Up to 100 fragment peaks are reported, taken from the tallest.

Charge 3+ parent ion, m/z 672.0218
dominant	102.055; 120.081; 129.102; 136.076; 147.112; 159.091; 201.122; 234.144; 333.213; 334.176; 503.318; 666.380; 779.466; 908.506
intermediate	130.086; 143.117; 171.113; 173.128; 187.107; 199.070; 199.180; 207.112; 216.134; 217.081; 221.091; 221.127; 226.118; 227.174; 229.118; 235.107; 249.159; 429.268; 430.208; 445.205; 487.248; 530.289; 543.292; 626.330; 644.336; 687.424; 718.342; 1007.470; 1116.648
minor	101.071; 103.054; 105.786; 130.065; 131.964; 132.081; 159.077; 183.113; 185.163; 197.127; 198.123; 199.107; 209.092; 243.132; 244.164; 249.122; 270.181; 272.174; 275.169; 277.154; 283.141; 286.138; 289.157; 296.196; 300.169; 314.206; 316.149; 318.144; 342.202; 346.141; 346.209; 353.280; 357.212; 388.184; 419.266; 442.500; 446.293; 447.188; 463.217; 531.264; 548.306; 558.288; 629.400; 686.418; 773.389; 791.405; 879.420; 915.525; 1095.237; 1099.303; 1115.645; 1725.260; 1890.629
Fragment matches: 147.112 -> y(1) +K; 234.144 -> y(2) +S; 333.213 -> y(3) +V; 446.293 -> y(4) +I; 503.318 -> y(5) +G; 666.380 -> y(6) +Y; 779.466 -> y(7) +L; 908.506 -> y(8) +E; 430.208 -> b(3) +DKW; 543.292 -> b(4) +L; 644.336 -> b(5) +T; 791.405 -> b(6) +F; 1007.470 -> b(8) +SE; 129.102 -> y(1)-H2O; 130.086 -> y(1)-NH3; 429.268 -> y(4)-NH3; 226.118 -> b(2)-H2O; 626.330 -> b(5)-H2O; 773.389 -> b(6)-H2O; 216.134 -> a(2); 143.117 -> internal GI-CO; 171.113 -> internal GI; 187.107 -> internal VS; 199.070 -> internal SE-H2O; 201.122 -> internal EV-CO; 207.112 -> internal FS-CO; 217.081 -> internal SE; 221.091 -> internal YG; 221.127 -> internal TF-CO; 229.118 -> internal EV; 235.107 -> internal FS; 243.132 -> internal EL; 249.122 -> internal TF; 249.159 -> internal LY-CO; 270.181 -> internal GIV; 272.174 -> internal WL-CO; 277.154 -> internal LY; 300.169 -> internal WL; 316.149 -> internal SEV; 334.176 -> internal LYG; 342.202 -> internal VEL; 357.212 -> internal GIVS; 463.217 -> internal FSEV; 102.055 -> immonium E; 120.081 -> immonium F; 136.076 -> immonium Y; 159.091 -> immonium W
Sequences that fit:
1) DKWLTFSEVELYGIVSK	0.99
Mods: none
Chemical formula: C95H144N20O28
Mass error: -1.2 ppm
Bonds covered: 13 of 16
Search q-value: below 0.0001
Protein: Lipoprotein (HMPREF9195_01444, A0AA87NQL0)
Location: 579-595
Neutral mass: 2013.044 Da
Order taken from the database: D1-W3, S7-E8
Looks chimeric with: LLSLDLGALVAGAK, charge 2, m/z 670.91; its peaks: 227.174 -> b(2); 275.169 -> y(3); 314.206 -> b(3); 346.209 -> y(4); 629.400 -> y(7); 686.418 -> y(8)

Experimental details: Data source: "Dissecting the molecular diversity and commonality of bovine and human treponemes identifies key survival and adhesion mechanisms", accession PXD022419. Sample conditions: material: cell pellet. Proteolysis was carried out with trypsin. What were the spectra measured on? Q Exactive.